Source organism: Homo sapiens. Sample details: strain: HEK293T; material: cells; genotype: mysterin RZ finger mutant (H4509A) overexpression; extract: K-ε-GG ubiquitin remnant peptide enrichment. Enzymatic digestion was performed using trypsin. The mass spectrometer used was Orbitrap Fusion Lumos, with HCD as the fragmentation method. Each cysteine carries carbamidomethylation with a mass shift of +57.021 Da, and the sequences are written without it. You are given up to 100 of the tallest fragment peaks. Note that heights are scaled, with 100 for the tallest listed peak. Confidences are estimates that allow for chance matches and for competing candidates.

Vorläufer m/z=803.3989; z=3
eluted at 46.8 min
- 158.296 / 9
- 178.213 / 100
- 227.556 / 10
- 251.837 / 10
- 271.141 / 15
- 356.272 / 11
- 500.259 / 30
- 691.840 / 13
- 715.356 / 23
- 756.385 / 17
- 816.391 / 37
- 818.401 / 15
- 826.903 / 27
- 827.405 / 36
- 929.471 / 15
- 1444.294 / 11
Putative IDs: {"SK[GG]PVETPPEQNGTLTSQPNNR": "90%"}
Formula: C99H162N32O38; Monoisotopic mass: 2407.1728 Da; Precursor error: +0.9 ppm; Matched intensity: 53%; Backbone bonds with an ion: 5 of 20; From protein: Synaptosomal-associated protein 29 (SNAP29, O95721); Taxon: Homo sapiens; Order not fixed by the main ion series: S1-T6, P7-T13, S16-Q17, P18-R21
Fragment matches: {"816.391": "y7", "827.405": "y15++ 13C", "500.259": "y4", "826.903": "y15++", "715.356": "y6", "756.385": "b6", "818.401": "y15-NH3++", "929.471": "y8"}